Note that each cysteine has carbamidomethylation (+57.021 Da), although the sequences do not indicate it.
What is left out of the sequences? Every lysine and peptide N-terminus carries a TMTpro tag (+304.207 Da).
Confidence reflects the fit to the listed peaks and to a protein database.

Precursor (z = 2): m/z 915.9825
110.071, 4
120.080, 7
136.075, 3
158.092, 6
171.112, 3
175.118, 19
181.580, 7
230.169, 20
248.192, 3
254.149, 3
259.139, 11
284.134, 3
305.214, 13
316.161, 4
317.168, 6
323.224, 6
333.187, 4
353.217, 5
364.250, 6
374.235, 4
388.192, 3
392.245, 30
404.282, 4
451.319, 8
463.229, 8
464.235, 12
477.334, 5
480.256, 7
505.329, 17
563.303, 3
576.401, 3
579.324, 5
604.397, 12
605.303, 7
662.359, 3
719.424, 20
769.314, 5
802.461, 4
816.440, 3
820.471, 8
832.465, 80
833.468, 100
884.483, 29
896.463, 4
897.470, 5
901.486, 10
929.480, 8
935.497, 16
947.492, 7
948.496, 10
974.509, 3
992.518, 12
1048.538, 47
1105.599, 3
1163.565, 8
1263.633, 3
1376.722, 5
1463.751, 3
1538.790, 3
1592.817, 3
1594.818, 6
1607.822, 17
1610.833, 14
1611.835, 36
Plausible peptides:
* SIVDTN(+0.98)GIM(+15.99)VFGTR, probability 99%
Mods: deamidation on N6 and oxidation on M9; Chemical formula: C73[13C]7H132N18[15N]2O26S; Precursor mass error: -0.7 ppm
Matched peaks:
ion	m/z
y8-CH4SO	832.465
y10-CH4SO	1048.538
b1	392.245
b4	719.424
y1	175.118
b2	505.329
b6	935.497
whole tag	305.214
b3	604.397
b7	992.518
y2-NH3	259.139
y4-NH3	463.229
y11-CH4SO	1163.565
b5	820.471
immonium F	120.080
y9-CH4SO	947.492
y4	480.256
y1-NH3	158.092
a1	364.250
a2	477.334
y5	579.324
b5-H2O	802.461
y8	896.463
y3-NH3	316.161
y3	333.187
y6-CH4SO	662.359
a3	576.401
b7-H2O	974.509
b8	1105.599

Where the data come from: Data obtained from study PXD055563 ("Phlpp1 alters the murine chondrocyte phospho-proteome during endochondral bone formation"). The sample was obtained from Mus musculus. Proteins were cut into peptides with trypsin. Source instrument: Orbitrap Fusion Lumos.